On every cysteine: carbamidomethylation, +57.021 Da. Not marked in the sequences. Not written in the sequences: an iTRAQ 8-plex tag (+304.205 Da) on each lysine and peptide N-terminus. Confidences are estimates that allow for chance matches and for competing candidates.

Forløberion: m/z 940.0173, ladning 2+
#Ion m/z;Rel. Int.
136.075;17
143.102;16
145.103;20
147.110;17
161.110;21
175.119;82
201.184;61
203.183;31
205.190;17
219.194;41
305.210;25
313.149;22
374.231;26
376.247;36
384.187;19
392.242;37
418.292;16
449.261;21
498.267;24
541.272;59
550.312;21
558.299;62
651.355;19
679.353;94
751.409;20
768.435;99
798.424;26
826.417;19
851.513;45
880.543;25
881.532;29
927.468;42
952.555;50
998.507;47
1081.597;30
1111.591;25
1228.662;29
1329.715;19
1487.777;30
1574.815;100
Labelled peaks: y1 +R (175.119); y6 (558.299); y8 +PL (768.435); y10 +AL (952.555); y11 +E (1081.597); y12 +F (1228.662); y13 +T (1329.715); y15 +GT (1487.777); b1 +S (392.242); b2 +G (449.261); b3 +T (550.312); b4 +T (651.355); b5 +F (798.424); b6 +E (927.468); b7 +A (998.507); b8 +L (1111.591); y6-NH3 (541.272); y8-NH3 (751.409); PGSA internal (313.149); PGSAA internal (384.187); tag ion (305.210)
Proposed peptide: SGTTFEALPLPGSAAR, 0.99
PTMs: only the fixed ones
Monoisotopic mass: 1878.0154 Da
Species: Phaeodactylum tricornutum
Precursor neutral mass: 1878.020 Da
Residues the ladder does not order: P9-L10, P11-A15

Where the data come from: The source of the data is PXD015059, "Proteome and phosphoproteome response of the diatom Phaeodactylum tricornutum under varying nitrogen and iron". Biological source: Phaeodactylum tricornutum. Recorded for this sample: material: cells. Enzymatic digestion was performed using trypsin. Run on LTQ Orbitrap Velos.